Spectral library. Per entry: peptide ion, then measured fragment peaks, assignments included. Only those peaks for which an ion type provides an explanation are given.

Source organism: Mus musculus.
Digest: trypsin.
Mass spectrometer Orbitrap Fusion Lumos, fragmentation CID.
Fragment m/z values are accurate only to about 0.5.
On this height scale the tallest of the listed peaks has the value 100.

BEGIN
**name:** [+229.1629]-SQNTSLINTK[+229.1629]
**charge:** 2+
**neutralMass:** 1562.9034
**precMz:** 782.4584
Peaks
(317.16 13) [b1+]
(376.28 21) [y1+]
(445.25 11) [b2+]
(477.30 25) [y2+]
(559.28 18) [b3+]
(591.35 52) [y3+]
(592.25 8) [y3+ iso1]
(632.32 8) [a4+]
(660.31 22) [b4+]
(704.46 40) [y4+]
(705.54 13) [y4+ iso1]
(747.32 28) [b5+]
(773.72 100) [prec-H2O++]
(817.50 24) [y5+]
(832.36 8) [a6+]
(842.38 10) [b6-H2O+]
(860.47 43) [b6+]
(861.45 7) [b6+ iso1]
(904.52 37) [y6+]
(973.51 54) [b7+]
(974.53 11) [b7+ iso1]
(1005.54 30) [y7+]
(1087.53 31) [b8+]
(1088.52 11) [b8+ iso1]
(1119.62 25) [y8+]
(1188.60 13) [b9+]
(1247.79 15) [y9+]
END
Estimated confidence: 0.99

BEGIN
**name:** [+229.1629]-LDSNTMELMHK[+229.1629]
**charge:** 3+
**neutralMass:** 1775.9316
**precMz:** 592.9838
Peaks
(257.23 32) [y2++]
(322.70 11) [y3++]
(371.69 7) [b5-H2O++]
(376.23 60) [y1+]
(377.27 7) [y1+ iso1]
(379.37 11) [y4++]
(437.35 13) [b6-H2O++]
(443.84 6) [y5++]
(458.21 8) [b2+]
(510.88 21) [b7++]
(513.33 100) [y2+]
(514.33 18) [y2+ iso1]
(527.41 5) [b3-H2O+]
(558.29 13) [b8-H2O++]
(567.52 11) [b8++]
(586.96 8) [prec-H2O+++]
(644.33 38) [y3+]
(645.38 12) [y3+ iso1]
(659.35 11) [b4+]
(660.49 19) [y9++]
(701.32 12) [b10++]
(742.34 8) [b5-H2O+]
(757.44 11) [y4+]
(760.41 33) [b5+]
(761.35 9) [b5+ iso1]
(886.45 8) [y5+]
(891.40 12) [b6+]
(1020.47 39) [b7+]
(1021.40 17) [b7+ iso1]
(1133.53 23) [b8+]
(1134.50 11) [b8+ iso1]
(1264.55 17) [b9+]
(1265.58 13) [b9+ iso1]
END
Estimated confidence: 0.99

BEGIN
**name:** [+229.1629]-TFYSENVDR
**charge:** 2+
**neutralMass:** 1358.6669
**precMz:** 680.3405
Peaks
(331.17 22) [b1+]
(478.13 17) [b2+]
(503.22 39) [y4+]
(641.42 52) [b3+]
(671.34 86) [prec-H2O++]
(728.31 23) [b4+]
(857.48 56) [b5+]
(882.33 20) [y7+]
(1029.49 17) [y8+]
(1070.50 15) [b7+]
(1185.48 100) [b8+]
(1186.62 24) [b8+ iso1]
END
Estimated confidence: 0.99